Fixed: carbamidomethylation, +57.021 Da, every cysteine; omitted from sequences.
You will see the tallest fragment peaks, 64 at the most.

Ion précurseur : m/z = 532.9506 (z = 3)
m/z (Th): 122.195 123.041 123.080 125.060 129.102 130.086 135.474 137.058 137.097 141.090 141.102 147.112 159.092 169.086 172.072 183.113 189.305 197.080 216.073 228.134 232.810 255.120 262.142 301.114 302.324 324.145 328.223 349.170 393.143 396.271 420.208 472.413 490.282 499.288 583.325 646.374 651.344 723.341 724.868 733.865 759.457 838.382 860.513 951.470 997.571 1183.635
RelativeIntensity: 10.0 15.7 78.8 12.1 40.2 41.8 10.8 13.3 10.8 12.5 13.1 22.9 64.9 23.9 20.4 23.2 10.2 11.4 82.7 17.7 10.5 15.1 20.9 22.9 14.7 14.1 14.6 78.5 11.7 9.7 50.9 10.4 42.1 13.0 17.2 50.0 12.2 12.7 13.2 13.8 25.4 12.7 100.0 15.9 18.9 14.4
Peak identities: 147.112 (y1 +K); 262.142 (y2 +D); 349.170 (y3 +S); 420.208 (y4 +A); 646.374 (y6 +IL); 759.457 (y7 +I); 860.513 (y8 +T); 997.571 (y9 +H); 499.288 (y9++); 1183.635 (y10 +W); 228.134 (b2 +IN); 838.382 (b7); 951.470 (b8 +I); 129.102 (y1-H2O); 130.086 (y1-NH3); 490.282 (y9-H2O++); 583.325 (y10-H2O++); 733.865 (y13-NH3++); 172.072 (internal NG); 301.114 (internal NGE); 324.145 (internal WH); 328.223 (internal TII); 159.092 (imm W)
Interpretation: INGEWHTIILASDK (prob. 99%)
Elemental formula: C72H113N19O22
Bond coverage: 10 of 13

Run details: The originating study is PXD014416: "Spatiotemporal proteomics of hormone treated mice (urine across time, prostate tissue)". The sample was sourced from Mus musculus. Recorded for this sample: material: urine; treatment: untreated (before hormone pellet); time: 0 weeks. The enzyme used for digestion was trypsin. The spectra come from Q Exactive, and fragmentation was by HCD.